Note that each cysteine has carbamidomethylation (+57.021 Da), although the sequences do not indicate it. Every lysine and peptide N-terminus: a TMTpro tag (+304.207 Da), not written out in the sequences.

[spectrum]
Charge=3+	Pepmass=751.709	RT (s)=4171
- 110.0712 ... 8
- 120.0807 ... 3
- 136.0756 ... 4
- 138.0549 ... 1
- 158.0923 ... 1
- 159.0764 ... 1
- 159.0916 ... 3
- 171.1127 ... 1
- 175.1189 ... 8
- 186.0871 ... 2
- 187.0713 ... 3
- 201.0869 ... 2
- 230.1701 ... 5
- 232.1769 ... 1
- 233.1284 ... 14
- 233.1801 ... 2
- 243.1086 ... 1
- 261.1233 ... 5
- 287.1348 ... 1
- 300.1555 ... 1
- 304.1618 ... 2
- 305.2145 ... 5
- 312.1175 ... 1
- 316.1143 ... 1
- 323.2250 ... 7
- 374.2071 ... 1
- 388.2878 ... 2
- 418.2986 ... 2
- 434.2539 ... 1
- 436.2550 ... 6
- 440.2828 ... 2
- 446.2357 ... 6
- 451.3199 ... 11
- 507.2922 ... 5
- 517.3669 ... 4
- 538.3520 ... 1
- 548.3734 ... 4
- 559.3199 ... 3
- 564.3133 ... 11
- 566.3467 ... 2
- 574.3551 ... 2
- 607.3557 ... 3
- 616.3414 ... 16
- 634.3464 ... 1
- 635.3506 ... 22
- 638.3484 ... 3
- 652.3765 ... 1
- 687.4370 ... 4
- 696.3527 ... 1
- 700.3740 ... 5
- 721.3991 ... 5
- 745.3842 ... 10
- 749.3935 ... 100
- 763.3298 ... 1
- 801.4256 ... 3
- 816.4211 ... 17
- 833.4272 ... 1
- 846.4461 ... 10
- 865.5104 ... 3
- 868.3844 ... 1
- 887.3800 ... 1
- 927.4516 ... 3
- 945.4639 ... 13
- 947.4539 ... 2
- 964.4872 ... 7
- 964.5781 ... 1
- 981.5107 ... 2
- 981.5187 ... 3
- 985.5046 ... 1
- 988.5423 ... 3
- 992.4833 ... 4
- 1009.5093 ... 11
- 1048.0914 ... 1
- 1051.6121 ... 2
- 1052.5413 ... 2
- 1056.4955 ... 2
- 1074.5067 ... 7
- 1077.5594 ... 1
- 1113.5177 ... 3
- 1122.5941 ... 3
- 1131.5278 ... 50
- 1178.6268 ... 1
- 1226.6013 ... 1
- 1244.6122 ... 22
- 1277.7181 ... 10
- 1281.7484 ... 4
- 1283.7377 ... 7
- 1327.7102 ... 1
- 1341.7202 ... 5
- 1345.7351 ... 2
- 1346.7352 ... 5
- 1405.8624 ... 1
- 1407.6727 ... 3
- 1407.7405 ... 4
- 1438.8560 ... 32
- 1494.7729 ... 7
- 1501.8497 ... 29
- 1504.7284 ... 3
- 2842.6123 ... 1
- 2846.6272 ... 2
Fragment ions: 175.1189: y1 +R, 304.1618: y2 +E, 446.2357: y4 +AA, 559.3199: y5 +L, 616.3414: y6 +G, 745.3842: y7 +E, 816.4211: y8 +A, 945.4639: y9 +E, 1074.5067: y10 +E, 1131.5278: y11 +G, 1244.6122: y12 +L, 1407.6727: y13 +Y, 1504.7284: y14 +P, 436.2550: b1 +M, 507.2922: b2 +A, 564.3133: b3 +G, 635.3506: b4 +A, 749.3935: b5 +N, 846.4461: b6 +P, 1009.5093: b7 +Y, 1122.5941: b8 +L, 158.0923: y1-17, 287.1348: y2-17, 927.4516: y9-18, 1056.4955: y10-18, 1113.5177: y11-18, 1226.6013: y12-18, 992.4833: b7-17, 607.3557: a4, 721.3991: a5, 981.5187: a7, 159.0764: int(GE-28), 171.1127: int(LG), 186.0871: int(AN), 187.0713: int(GE), 201.0869: int(EA), 233.1284: int(PY-28), 243.1086: int(GAN), 261.1233: int(PY), 300.1555: int(LGE), 316.1143: int(GEE), 374.2071: int(PYL), 136.0756: immonium Y, 305.2145: tag ion
Candidate sequences:
1) MAGANPYLGEEAEGLAAER (prob. 0.99)
Molecular formula: C90[13C]7H154N24[15N]2O33S; Theoretical neutral mass: 2252.1068 Da; Intensity explained: 64%; Backbone bonds with an ion: 17 of 18; Protein match: T-box brain transcription factor 1 (Tbr1, D4A6N8)

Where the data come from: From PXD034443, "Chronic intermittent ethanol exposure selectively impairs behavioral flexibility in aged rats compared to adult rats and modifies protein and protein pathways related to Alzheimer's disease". This sample is of Rattus norvegicus origin. Sample details: material: hippocampus; time: young adult (8 weeks old at start); tmt mix: ethanol gavage and water gavage rats; fraction: 15. Protease: trypsin. Acquisition was done on Q Exactive HF.